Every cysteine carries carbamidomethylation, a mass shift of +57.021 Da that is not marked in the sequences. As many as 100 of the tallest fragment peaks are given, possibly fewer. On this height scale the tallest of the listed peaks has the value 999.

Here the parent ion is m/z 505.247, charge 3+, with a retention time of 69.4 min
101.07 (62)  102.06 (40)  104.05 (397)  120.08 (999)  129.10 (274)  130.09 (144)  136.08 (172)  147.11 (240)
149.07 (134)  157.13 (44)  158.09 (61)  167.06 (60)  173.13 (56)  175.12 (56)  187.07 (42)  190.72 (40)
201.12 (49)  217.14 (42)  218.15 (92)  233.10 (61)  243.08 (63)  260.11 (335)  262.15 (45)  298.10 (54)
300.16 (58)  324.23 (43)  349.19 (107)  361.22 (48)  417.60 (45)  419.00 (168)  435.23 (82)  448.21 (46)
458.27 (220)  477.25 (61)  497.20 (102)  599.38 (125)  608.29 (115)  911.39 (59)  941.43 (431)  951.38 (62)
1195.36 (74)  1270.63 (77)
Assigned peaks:
mz,ion
101.07,imm. Q
102.06,imm. E
104.05,imm. M
120.08,imm. F
129.10,y1-H2O
130.09,y1-NH3
147.11,y1
187.07,internal-EG
201.12,y2-NH3
218.15,y2
243.08,b2-NH3
260.11,b2
300.16,internal-EGL
349.19,y3
477.25,y4
608.29,y5
Peptide candidates:
* MQEGLFSLMQMAK | 99%
Formula: C65H108N16O19S3; Theoretical neutral mass: 1512.7139 Da; Bonds covered: 6 of 12; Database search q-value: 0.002; Measured neutral mass: 1512.719 Da

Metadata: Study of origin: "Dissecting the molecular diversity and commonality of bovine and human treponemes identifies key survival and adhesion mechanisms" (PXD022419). Sample details: material: cell pellet. For digestion, trypsin was used. Recorded on Q Exactive.